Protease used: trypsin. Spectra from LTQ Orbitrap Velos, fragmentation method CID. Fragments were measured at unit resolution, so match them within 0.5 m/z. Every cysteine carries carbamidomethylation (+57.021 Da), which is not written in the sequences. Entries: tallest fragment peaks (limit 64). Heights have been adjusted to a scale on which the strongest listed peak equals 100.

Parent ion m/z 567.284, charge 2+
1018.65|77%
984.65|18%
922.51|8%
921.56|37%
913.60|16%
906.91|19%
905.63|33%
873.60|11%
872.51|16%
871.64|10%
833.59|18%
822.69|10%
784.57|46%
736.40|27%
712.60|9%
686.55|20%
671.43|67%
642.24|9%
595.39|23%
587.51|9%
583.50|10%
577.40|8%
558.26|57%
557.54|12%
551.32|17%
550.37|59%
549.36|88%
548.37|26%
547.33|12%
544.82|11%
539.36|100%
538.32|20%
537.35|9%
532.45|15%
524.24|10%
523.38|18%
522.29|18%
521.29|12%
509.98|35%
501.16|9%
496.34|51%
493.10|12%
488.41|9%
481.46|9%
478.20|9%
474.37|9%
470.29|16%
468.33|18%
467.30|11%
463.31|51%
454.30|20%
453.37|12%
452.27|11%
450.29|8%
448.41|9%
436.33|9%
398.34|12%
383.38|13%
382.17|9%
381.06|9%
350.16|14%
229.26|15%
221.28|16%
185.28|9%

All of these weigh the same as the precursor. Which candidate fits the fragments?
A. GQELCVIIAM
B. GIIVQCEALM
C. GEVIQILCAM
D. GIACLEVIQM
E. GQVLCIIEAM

Chosen: E (GQVLCIIEAM).

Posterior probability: 0.98
What each peak is: 221.28 = y2; 350.16 = y3; 398.34 = b4; 463.31 = y4; 671.43 = b6; 736.40 = y6; 784.57 = b7; 913.60 = b8; 984.65 = b9